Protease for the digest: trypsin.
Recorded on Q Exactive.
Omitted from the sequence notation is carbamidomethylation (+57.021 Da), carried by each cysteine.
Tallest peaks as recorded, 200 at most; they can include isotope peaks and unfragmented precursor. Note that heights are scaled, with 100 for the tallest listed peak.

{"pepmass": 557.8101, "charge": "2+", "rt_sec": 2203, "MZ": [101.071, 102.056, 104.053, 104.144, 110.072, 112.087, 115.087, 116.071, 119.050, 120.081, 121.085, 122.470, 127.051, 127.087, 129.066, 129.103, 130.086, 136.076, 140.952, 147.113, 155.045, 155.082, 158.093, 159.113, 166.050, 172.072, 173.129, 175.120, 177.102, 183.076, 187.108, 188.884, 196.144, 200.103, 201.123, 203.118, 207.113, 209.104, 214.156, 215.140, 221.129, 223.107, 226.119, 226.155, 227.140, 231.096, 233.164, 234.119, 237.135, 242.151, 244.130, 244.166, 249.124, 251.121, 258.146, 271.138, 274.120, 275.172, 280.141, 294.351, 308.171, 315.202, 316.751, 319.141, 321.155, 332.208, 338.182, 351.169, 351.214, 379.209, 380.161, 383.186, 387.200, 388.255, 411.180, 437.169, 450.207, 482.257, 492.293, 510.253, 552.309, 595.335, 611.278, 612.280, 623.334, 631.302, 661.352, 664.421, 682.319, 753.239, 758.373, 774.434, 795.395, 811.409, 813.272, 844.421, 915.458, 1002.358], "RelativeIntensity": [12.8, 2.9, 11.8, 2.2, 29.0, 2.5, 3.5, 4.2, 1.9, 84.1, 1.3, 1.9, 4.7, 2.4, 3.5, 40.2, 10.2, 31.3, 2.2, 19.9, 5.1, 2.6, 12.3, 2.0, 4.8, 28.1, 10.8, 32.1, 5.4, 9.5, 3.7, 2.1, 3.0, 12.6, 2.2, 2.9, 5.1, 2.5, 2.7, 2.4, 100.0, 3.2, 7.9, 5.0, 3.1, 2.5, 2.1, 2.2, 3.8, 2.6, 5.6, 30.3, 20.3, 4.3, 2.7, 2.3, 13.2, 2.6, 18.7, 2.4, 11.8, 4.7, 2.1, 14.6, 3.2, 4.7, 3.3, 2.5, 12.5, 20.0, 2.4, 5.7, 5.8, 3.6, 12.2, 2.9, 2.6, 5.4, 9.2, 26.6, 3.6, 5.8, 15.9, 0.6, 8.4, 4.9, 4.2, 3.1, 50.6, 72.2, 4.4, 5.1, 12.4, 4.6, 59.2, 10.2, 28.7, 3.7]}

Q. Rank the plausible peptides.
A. TFMAAHVIPK
Certainty: confident, 98%
Alternative assignments: n/a

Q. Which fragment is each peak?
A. 104.053 (Imm-M), 110.072 (Imm-H), 120.081 (Imm-F), 121.085 (Imm-F M+1), 129.103 (y1-18), 130.086 (y1-17), 147.113 (y1), 221.129 (a2), 226.155 (y2-18), 227.140 (y2-17), 244.166 (y2), 249.124 (b2), 280.141 (internal AAH), 308.171 (internal AHV), 379.209 (internal AAHV), 380.161 (b3), 411.180 (internal MAAH), 664.421 (y6), 758.373 (b7)

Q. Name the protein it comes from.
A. Imidazolonepropionase (hutI, A0A0B7H2H9, Treponema phagedenis), residues 181 to 190.

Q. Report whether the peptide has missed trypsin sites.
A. No.

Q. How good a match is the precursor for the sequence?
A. Theoretical m/z 557.8075; mass error +4.6 ppm.

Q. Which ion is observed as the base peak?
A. m/z 221.129 is assigned as a2, that is, the first 2 residues (TF), charge 1+, minus CO.